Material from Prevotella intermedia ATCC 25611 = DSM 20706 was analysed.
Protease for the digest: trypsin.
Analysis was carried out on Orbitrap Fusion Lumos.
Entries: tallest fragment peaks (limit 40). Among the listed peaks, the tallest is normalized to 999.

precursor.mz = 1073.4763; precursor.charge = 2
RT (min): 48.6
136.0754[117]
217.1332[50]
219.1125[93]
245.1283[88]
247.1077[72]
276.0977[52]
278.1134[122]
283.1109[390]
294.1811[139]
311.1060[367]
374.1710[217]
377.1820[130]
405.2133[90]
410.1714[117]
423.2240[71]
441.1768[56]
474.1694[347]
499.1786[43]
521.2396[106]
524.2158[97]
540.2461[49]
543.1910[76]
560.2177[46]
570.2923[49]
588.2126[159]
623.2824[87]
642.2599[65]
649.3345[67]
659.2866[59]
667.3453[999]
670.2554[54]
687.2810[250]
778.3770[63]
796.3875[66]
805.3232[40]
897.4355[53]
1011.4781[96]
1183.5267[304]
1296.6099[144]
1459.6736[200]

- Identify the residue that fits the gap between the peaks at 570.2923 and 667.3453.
  With a residue mass of 97.0528, proline (P) matches the gap of 97.0530.

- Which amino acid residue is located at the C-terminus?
  Lysine, written K.

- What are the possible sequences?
  M(+15.99)YYNVYIGDNTEPFEFK, 99%

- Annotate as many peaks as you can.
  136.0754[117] [Imm-Y]
217.1332[50] [internal-PF-CO]
219.1125[93] [unassigned]
245.1283[88] [internal-PF]
247.1077[72] [b2-CH4SO+]
276.0977[52] [unassigned]
278.1134[122] [internal-YN]
283.1109[390] [a2+]
294.1811[139] [y2+]
311.1060[367] [b2+]
374.1710[217] [internal-EPF]
377.1820[130] [internal-YNV]
405.2133[90] [y3-H2O+]
410.1714[117] [b3-CH4SO+]
423.2240[71] [y3+]
441.1768[56] [internal-YYN]
474.1694[347] [b3+]
499.1786[43] [unassigned]
521.2396[106] [internal-PFEF]
524.2158[97] [b4-CH4SO+]
540.2461[49] [internal-YYNV]
543.1910[76] [unassigned]
560.2177[46] [a4+]
570.2923[49] [y4+]
588.2126[159] [b4+]
623.2824[87] [b5-CH4SO+]
642.2599[65] [unassigned]
649.3345[67] [y5-H2O+]
659.2866[59] [a5+]
667.3453[999] [y5+]
670.2554[54] [b5-NH3+]
687.2810[250] [b5+]
778.3770[63] [y6-H2O+]
796.3875[66] [y6+]
805.3232[40] [unassigned]
897.4355[53] [y7+]
1011.4781[96] [y8+]
1183.5267[304] [y10+]
1296.6099[144] [y11+]
1459.6736[200] [y12+]

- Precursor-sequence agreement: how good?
  Since the calculated m/z is 1073.4773, the error works out to -1.0 ppm.

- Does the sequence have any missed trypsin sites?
  The peptide contains none.

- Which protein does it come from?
  Lipocalin-like domain-containing protein (CUB97_07310, A0A2M8MA30), residues 387 to 403; number of other genes with the same peptide: 12.